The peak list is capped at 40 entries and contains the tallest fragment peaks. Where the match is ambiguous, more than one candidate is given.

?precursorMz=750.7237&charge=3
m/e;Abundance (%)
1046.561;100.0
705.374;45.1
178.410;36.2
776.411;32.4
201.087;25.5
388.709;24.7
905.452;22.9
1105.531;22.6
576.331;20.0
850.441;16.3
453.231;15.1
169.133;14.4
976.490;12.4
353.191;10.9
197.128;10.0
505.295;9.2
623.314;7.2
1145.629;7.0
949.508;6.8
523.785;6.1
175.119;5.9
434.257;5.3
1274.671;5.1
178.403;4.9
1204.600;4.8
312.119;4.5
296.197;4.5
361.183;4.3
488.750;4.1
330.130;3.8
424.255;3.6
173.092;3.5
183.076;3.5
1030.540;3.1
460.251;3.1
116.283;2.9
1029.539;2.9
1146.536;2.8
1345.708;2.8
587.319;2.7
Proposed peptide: (tmtpro)-EAAEAEAEVPVVQYVGER (confidence 0.99)
Elemental formula: C92[13C]7H157N23[15N]2O34; Error: -0.3 ppm; Bond coverage: 15 of 17; Protein's organism: Homo sapiens
Peak annotations: y1 175.12, y3 361.18, y4 460.25, y5 623.31, y7 850.44, y8 949.51, y9 1046.56, y9²⁺ 523.79, y10 1145.63, y11 1274.67, y12 1345.71, b1 434.26, b2 505.30, b3 576.33, b4 705.37, b5 776.41, b6 905.45, b7 976.49, b8 1105.53, b9 1204.60, y9-NH3 1029.54, int VP-CO 169.13, int AE-CO 173.09, int AE-H2O 183.08, int VP 197.13, int AE 201.09, int VPV 296.20, int EAE-H2O 312.12, int EAE 330.13, int PVVQ 424.26, int PVVQY 587.32, y9-NH3+i 1030.54

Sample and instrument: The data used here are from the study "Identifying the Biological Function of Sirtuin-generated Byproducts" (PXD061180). Origin (species): Homo sapiens. Experimental condition: strain: HCT116; material: cell lysate; extract: soluble fraction after 48-58 °C heat gradient; multiplexed treatments: water control, O-acetyl-ADP-ribose, ADP-ribose, nicotinamide, NAD, AMP (1 mM each). Protein digestion was performed with trypsin. Instrument: Orbitrap Fusion Lumos; fragmentation: HCD.